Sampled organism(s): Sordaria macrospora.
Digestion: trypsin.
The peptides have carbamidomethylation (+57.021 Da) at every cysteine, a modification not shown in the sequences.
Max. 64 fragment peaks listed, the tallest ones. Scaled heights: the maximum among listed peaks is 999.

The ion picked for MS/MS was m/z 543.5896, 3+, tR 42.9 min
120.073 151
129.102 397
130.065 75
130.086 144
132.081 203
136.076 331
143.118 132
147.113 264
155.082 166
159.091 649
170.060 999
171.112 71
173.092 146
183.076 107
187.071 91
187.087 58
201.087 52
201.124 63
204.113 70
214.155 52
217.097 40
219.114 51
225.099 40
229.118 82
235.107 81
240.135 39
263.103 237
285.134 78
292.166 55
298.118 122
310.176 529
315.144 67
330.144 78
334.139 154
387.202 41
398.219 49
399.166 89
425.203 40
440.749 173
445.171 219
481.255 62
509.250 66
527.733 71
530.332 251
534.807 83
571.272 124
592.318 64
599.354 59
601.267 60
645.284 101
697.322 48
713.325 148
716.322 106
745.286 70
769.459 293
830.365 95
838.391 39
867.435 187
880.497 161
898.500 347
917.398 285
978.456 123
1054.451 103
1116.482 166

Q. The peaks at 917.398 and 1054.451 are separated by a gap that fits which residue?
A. A residue mass of 137.059, that of histidine (H), matches the observed gap of 137.053.

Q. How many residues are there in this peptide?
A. Its length is 13 residues.

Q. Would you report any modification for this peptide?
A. No modifications to list.

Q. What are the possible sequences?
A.
* WQIFHSNAGYDYK	very strong

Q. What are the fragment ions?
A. 129.102 y1-H2O, 130.086 y1-NH3, 136.076 Imm-Y, 147.113 y1, 159.091 Imm-W, 292.166 y2-H2O, 298.118 b2-NH3, 310.176 y2, 315.144 b2, 398.219 int IFH, 425.203 y3, 527.733 y9^2+, 601.267 y10^2+, 645.284 y5, 713.325 y12-NH3^2+, 716.322 y6, 830.365 y7, 917.398 y8, 1054.451 y9

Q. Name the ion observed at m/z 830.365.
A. At m/z 830.365 the ion is y7, which denotes the last 7 residues (NAGYDYK), charge 1+.

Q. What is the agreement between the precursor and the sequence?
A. Theoretical m/z 543.5879; mass error +3.1 ppm.

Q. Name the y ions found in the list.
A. y1, y2, y3, y5, y6, y7, y8, y9 and y10.